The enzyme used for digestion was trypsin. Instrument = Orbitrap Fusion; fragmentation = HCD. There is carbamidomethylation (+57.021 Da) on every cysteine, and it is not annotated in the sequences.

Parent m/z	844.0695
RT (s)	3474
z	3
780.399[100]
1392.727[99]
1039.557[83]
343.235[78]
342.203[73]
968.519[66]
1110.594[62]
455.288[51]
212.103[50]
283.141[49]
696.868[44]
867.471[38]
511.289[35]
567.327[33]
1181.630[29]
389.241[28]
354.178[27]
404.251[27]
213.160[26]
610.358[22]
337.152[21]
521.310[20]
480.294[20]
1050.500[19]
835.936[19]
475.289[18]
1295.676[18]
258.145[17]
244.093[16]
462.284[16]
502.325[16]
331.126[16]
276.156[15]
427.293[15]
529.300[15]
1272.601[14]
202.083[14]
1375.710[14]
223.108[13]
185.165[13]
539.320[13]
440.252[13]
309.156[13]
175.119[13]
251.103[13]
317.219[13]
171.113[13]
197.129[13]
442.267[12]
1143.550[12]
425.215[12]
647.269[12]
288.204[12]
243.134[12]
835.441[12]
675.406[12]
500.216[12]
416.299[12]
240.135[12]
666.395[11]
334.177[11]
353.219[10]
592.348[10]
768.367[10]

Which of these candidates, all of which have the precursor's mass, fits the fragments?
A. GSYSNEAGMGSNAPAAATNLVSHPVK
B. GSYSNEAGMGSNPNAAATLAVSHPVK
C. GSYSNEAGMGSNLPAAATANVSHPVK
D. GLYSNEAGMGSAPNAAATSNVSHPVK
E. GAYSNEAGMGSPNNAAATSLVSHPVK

GLYSNEAGMGSAPNAAATSNVSHPVK (D). Matched b and y ion counts: 4 for A, 4 for B, 4 for C, 14 for D and 4 for E.

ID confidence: very strong
Peak identities:
343.235  y3
480.294  y4
567.327  y5
666.395  y6
867.471  y8
968.519  y9
1039.557  y10
1110.594  y11
1181.630  y12
1295.676  y13
1392.727  y14
696.868  y14++
171.113  b2
334.177  b3
462.284  y4-H2O
1375.710  y14-NH3
647.269  b6-NH3
283.141  int APN
331.126  int SNE
354.178  int APNA
425.215  int PNAAA